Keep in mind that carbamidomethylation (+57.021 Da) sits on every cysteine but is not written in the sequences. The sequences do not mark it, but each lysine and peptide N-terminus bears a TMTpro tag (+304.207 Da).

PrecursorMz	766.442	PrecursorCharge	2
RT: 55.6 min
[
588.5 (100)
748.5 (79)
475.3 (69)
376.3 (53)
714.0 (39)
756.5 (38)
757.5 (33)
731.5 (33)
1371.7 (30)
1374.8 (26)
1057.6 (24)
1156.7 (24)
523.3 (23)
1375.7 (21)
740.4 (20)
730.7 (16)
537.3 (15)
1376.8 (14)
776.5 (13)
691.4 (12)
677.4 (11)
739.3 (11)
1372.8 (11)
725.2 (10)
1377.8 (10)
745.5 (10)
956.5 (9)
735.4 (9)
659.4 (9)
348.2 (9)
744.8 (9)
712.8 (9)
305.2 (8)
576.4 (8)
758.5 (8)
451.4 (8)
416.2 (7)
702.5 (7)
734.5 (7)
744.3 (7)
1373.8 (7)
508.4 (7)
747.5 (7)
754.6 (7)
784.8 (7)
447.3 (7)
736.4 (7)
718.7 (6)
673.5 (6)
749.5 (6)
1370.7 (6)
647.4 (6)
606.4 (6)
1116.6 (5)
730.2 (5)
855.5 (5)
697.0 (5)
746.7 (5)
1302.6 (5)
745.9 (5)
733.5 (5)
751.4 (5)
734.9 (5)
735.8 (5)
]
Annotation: y4 = 416.2 | y8 = 756.5 | y10 +TV = 956.5 | y11 +T = 1057.6 | y12 +V = 1156.7 | b1 +A = 376.3 | b2 +V = 475.3 | b3 +T = 576.4 | b4 +T = 677.4 | b5 +V = 776.5 | b9 = 1116.6 | y8-NH3 = 739.3 | a1 = 348.2 | a2 = 447.3 | a5 = 748.5 | y7 or b4-H2O = 659.4
Best match: AVTTVPGGEGAIR (confidence 99%)
Modified residues: only the fixed ones | Formula: C60[13C]7H115N17[15N]2O21 | Order taken from the database: P6-E9, G10-R13

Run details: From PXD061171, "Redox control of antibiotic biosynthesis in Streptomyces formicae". Material from Streptomyces formicae was analysed. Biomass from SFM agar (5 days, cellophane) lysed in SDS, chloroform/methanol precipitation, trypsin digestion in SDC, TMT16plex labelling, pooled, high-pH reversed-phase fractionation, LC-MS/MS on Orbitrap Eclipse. The sample: material: whole-cell biomass; medium: SFM agar; time: 5 days growth. The enzyme used for digestion was trypsin. Peptides were fragmented with CID and the spectra were recorded on Orbitrap Eclipse. The fragment scans are low resolution (about ±0.5 m/z).